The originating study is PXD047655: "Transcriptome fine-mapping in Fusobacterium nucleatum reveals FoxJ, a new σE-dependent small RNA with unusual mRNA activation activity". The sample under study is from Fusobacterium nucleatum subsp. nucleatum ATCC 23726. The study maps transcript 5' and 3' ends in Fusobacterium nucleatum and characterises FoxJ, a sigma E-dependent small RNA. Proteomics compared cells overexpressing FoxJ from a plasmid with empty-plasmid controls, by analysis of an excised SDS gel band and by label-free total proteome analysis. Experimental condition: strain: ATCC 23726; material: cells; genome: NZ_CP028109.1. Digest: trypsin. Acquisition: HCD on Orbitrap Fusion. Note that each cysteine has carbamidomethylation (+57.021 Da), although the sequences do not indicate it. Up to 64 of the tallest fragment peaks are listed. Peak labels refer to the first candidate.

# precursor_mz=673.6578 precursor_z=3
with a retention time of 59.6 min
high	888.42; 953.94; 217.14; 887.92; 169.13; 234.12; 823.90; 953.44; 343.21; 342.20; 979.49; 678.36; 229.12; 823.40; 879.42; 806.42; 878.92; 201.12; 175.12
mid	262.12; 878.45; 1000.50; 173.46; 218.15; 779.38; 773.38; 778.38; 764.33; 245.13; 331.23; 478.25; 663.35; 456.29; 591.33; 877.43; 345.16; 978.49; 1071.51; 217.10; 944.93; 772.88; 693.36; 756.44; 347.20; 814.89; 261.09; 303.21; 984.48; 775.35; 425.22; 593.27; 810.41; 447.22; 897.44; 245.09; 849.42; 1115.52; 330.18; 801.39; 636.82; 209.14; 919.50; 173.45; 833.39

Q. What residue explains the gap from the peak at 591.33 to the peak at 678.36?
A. The step is 87.03; serine (S) has residue mass 87.03 and matches it.

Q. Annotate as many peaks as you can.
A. 175.12: y1, 217.14: a2, 245.13: b2, 330.18: y3-NH3, 347.20: y3, 478.25: y4, 591.33: y5, 678.36: y6, 772.88: y13(2+), 773.38: y13(2+) isotope, 806.42: y7, 814.89: y14-NH3(2+), 823.40: y14(2+), 823.90: y14(2+) isotope, 878.92: y15-H2O(2+), 879.42: y15-H2O(2+) isotope, 887.92: y15(2+), 888.42: y15(2+) isotope, 944.93: y16-NH3(2+), 953.44: y16(2+), 953.94: y16(2+) isotope, 1000.50: y9, 1115.52: y10

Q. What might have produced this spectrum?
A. IMETCLRDGHQSLMATR
Estimated probability: 0.99

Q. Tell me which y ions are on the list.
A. y1, y3, y4, y5, y6, y7, y9, y10, y13, y14, y15 and y16.

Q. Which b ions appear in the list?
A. b2.

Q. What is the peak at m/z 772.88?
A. m/z 772.88 corresponds to y13(2+), i.e. the last 13 residues (CLRDGHQSLMATR), charge 2+.